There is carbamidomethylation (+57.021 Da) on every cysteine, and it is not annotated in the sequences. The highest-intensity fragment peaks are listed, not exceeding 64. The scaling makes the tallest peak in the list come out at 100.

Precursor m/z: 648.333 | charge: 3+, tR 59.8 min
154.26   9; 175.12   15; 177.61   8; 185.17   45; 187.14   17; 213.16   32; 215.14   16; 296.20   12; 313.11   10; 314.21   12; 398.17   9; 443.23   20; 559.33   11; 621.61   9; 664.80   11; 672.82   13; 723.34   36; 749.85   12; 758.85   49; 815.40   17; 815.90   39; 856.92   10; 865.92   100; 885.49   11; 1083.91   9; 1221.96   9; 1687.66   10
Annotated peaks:
175.12,y1 +R
559.33,y4 +LRD
443.23,y7 2+ +NPD
672.82,y11 2+
723.34,y12 2+ +T
758.85,y13 2+ +A
815.40,y14 2+ +L
865.92,y15 2+ +T
213.16,b2 +VL
314.21,b3 +T
749.85,y13-H2O 2+
856.92,y15-H2O 2+
296.20,b3-H2O
185.17,a2
187.14,int(LT-CO)
215.14,int(LT)
Best match: VLTLATQESDNPDLRDR - 99%
PTMs: none | Chemical formula: C80H135N25O31 | Theoretical neutral mass: 1941.9756 Da | Intensity explained: 76% | Bonds covered: 8 of 16 | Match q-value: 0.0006 | Precursor neutral mass: 1941.977 Da | Order not shown by the fragments: V1-L2, Q7-D10, N11-D13, L14-D16

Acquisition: The study covers Ramazzottius varieornatus and Hypsibius exemplaris. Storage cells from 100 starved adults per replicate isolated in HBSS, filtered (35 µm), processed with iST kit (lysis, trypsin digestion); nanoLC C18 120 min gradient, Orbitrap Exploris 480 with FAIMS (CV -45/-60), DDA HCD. Experimental condition: material: storage cells; treatment: starved 48 h. enzyme=trypsin. Which instrument and fragmentation? Orbitrap Exploris 480 and HCD.